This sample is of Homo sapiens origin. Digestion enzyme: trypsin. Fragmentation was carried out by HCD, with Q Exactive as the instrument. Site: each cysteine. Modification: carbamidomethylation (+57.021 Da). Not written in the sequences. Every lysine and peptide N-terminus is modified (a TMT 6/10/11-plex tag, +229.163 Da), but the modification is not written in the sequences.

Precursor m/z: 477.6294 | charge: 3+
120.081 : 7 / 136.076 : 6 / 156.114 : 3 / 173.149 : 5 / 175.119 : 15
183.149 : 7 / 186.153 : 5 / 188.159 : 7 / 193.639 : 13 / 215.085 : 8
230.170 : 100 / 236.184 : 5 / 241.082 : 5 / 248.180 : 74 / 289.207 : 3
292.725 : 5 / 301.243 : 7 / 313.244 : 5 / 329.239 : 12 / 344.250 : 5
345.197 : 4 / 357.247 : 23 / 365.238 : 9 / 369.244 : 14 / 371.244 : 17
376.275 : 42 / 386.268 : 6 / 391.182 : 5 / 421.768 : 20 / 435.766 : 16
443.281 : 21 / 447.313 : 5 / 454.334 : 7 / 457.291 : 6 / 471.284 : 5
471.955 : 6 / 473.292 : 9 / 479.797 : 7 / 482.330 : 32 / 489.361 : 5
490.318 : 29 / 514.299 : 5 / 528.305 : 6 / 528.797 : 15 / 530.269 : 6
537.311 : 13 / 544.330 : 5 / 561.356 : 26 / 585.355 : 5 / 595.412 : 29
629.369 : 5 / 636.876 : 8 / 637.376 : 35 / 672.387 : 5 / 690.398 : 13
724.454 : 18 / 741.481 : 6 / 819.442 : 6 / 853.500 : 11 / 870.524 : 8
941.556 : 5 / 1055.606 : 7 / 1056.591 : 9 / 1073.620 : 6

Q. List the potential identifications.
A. RLLEEANK
Probability correct: 99%

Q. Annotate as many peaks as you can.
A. [(230.170, "intact tag"), (376.275, "y1"), (482.330, "b2-17"), (595.412, "b3-17"), (490.318, "y2"), (561.356, "y3"), (724.454, "b4-17"), (371.244, "b4(2+)"), (435.766, "b5(2+)"), (690.398, "y4"), (193.639, "b1(2+)"), (853.500, "b5-17"), (473.292, "y2-17"), (870.524, "b5"), (1055.606, "b7"), (528.305, "b7(2+)"), (819.442, "y5"), (741.481, "b4"), (386.268, "b1"), (471.955, "precursor-17(3+)"), (471.284, "b6(2+)"), (544.330, "y3-17"), (941.556, "b6"), (672.387, "y4-18"), (514.299, "y7-18(2+)")]